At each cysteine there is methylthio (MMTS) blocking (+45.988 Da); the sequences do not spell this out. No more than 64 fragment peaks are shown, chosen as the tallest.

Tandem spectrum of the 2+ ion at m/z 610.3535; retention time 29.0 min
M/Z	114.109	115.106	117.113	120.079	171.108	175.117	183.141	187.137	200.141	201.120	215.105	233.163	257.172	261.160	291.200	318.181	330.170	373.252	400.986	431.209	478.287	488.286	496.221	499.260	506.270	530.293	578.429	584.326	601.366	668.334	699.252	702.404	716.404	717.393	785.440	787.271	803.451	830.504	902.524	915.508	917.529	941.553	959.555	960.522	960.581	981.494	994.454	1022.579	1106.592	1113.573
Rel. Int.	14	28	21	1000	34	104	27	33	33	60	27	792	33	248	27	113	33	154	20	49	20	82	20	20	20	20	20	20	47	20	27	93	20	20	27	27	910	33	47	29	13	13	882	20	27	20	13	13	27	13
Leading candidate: LFGVTTLDVVR
Probability correct: 0.99
Also possible: nothing close
Monoisotopic mass: 1218.6972 Da
Mass error: -3.9 ppm
Explained intensity: 87%
Fragment matches: 120.079 = immonium F | 175.117 = y1 | 201.120 = internal-VT | 215.105 = internal-DV | 233.163 = a2 | 261.160 = b2 | 318.181 = b3 | 373.252 = y3 | 431.209 = internal-TTLD | 488.286 = y4 | 584.326 = y5-NH3 | 601.366 = y5 | 702.404 = y6 | 785.440 = y7-H2O | 803.451 = y7 | 902.524 = y8 | 941.553 = y9-H2O | 959.555 = y9 | 1106.592 = y10

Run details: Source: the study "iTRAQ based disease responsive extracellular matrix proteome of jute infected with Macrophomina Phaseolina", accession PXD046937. The sample was sourced from Corchorus olitorius. The digestion used trypsin. The peptides were measured on TripleTOF 6600.